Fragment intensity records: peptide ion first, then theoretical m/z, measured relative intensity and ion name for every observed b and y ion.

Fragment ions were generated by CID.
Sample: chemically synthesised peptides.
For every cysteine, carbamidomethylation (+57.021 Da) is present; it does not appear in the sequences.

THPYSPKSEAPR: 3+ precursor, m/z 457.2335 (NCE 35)
172.108	1	y3++
175.119	1	y1+
239.114	160	b2+
272.172	2	y2+
280.145	3	y5++
293.635	1	b5++
336.167	1	b3+
342.161	1	b6++
343.209	11	y3+
344.193	4	y6++
392.719	4	y7++
406.208	7	b7++
436.235	12	y8++
449.725	1	b8++
472.251	4	y4+
499.230	1	b4+
514.246	2	b9++
517.767	5	y9++
549.764	1	b10++
559.283	26	y5+
566.293	999	y10++
586.262	6	b5+
598.291	1	b11++
634.823	1	y11++
683.315	2	b6+
687.378	1	y6+
784.431	11	y7+
811.410	2	b7+
871.463	6	y8+
1034.526	1	y9+

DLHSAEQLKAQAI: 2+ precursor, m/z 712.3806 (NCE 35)
203.139	3	y2+
229.118	4	b2+
322.211	6	y6++
327.148	1	b6++
331.198	29	y3+
366.177	169	b3+
386.240	3	y7++
391.177	6	b7++
402.235	38	y4+
447.719	1	b8++
453.209	87	b4+
486.280	3	y9++
511.767	34	b9++
524.246	107	b5+
529.796	27	y10++
530.330	250	y5+
547.285	119	b10++
598.325	629	y11++
611.315	528	b11++
643.414	103	y6+
646.833	999	b12++
653.289	215	b6+
654.867	227	y12++
771.472	97	y7+
781.348	249	b7+
894.432	783	b8+
900.515	183	y8+
971.552	167	y9+
1022.527	203	b9+
1058.584	342	y10+
1093.564	121	b10+
1195.643	11	y11+
1221.622	34	b11+
1292.659	7	b12+

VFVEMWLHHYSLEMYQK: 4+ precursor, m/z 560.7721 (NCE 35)
159.090	6	imm. W
247.144	253	b2+
275.171	26	y2+
285.141	31	y4++
346.213	27	b3+
349.663	22	y5++
393.864	3	b9+++
400.190	4	y9+++
406.205	30	y6++
438.235	135	y3+
448.218	59	b10+++
475.255	36	b4+
477.229	96	b11+++
483.571	23	y11+++
521.763	32	b8++
531.252	62	y8++
545.598	33	y12+++
569.275	215	y4+
589.278	109	y13+++
590.292	94	b9++
599.782	32	y9++
601.618	10	b14+++
606.296	15	b5+
632.292	221	y14+++
655.972	40	b15+++
668.311	105	y10++
671.824	40	b10++
698.318	186	y5+
698.659	186	b16+++
714.338	999	y16+++
715.340	647	b11++
724.853	83	y11++
771.882	98	b12++
792.375	37	b6+
811.402	50	y6+
817.893	68	y12++
836.403	343	b13++
883.413	125	y13++
898.434	19	y7+
901.923	54	b14++
905.459	11	b7+
947.934	53	y14++
997.469	8	y15++
1042.518	7	b8+
1061.497	5	y8+
1179.577	1	b9+
1198.556	4	y9+

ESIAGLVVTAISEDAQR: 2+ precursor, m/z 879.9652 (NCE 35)
303.178	28	y2+
330.166	7	b3+
374.215	100	y3+
401.203	12	b4+
445.222	1	y8++
458.225	10	b5+
489.242	206	y4+
495.746	5	y9++
545.280	1	y10++
571.309	46	b6+
594.815	9	y11++
618.284	345	y5+
651.357	4	y12++
670.377	126	b7+
679.867	6	y13++
705.316	999	y6+
715.386	20	y14++
769.445	98	b8+
771.928	26	y15++
818.400	657	y7+
870.493	58	b9+
889.437	430	y8+
941.530	150	b10+
990.485	749	y9+
1054.614	252	b11+
1089.553	778	y10+
1141.646	145	b12+
1188.622	449	y11+
1270.689	32	b13+
1301.706	43	y12+
1358.727	112	y13+
1385.716	42	b14+
1429.765	34	y14+
1456.753	30	b15+
1542.849	2	y15+
1584.812	38	b16+